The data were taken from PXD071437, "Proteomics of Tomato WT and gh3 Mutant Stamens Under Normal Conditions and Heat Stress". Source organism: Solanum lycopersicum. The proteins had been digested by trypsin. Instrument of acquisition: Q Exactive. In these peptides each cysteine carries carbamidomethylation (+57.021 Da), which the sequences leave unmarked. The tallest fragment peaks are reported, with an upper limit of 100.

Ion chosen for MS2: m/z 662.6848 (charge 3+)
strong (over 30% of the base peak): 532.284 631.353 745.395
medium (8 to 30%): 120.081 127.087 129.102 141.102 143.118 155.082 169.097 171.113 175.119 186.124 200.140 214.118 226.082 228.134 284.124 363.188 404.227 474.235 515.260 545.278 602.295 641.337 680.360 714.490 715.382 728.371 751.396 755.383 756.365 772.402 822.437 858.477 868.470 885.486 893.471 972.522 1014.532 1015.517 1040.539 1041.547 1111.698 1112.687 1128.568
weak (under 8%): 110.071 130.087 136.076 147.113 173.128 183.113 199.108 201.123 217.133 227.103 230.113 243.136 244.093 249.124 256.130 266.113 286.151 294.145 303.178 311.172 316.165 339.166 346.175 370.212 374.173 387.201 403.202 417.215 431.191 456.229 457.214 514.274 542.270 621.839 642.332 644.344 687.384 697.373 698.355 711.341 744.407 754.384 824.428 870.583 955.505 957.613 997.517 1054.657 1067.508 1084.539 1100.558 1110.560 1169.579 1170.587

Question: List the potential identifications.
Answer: {"APFTQGLGLENINVQTQR": "99%"}

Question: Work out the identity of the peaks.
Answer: y(6) at 745.40, y(4) at 532.28, y(5) at 631.35, y(3) at 404.23, NV-CO internal at 186.12, b(8) at 772.40, b(11) at 1128.57, y(8) at 972.52, b(10) at 1014.53, y(1) at 175.12, immonium F at 120.08, b(9) at 885.49, b(8)-NH3 at 755.38, y(7) at 858.48, y(6)-NH3 at 728.37, NV internal at 214.12, a(2) at 141.10, b(7) at 715.38, EN-H2O internal at 226.08, b(9)-NH3 at 868.47, b(5) at 545.28, PFTQ internal at 474.24, NI internal at 228.13, NI-CO internal at 200.14, y(4)-NH3 at 515.26, GL internal at 171.11, GL-CO internal at 143.12, b(6) at 602.30, b(2) at 169.10, y(2) at 303.18, EN internal at 244.09, b(7)-H2O at 697.37, y(3)-NH3 at 387.20, y(9)-NH3 at 1084.54, PFT internal at 346.18, a(7) at 687.38, TQ internal at 230.11, y(4)-H2O at 514.27, b(4) at 417.22, b(8)-H2O at 754.38, y(2)-NH3 at 286.15, y(8)-NH3 at 955.51, a(8) at 744.41, b(7)-NH3 at 698.36, b(11)-H2O at 1110.56, PFTQGL internal at 644.34, FT internal at 249.12, LE internal at 243.14, b(3) at 316.17
Likely also present: GPEFAAAFGISEK (2+), giving y(1) at 147.11, b(2) at 155.08, b(3) at 284.12, y(3) at 363.19, b(4) at 431.19, y(6) at 680.36, y(7) at 751.40, y(8) at 822.44, y(9) at 893.47, y(10) at 1040.54, y(11) at 1169.58